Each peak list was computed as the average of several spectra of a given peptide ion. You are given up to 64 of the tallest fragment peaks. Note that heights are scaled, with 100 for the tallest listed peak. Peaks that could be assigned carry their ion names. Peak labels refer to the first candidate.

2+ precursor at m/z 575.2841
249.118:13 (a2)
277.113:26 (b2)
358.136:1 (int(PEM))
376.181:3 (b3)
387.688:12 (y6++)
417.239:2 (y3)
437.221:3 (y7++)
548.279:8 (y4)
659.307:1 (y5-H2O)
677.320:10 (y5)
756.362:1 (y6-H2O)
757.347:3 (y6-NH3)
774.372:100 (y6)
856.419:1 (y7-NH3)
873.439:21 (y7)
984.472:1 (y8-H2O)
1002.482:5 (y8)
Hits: {"FEVPEMIER": "very high"}
Share of listed intensity explained: 100% | Order not fixed by the main ion series: I7-R9

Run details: The material is from Zea mays. Fragmentation mode: CID.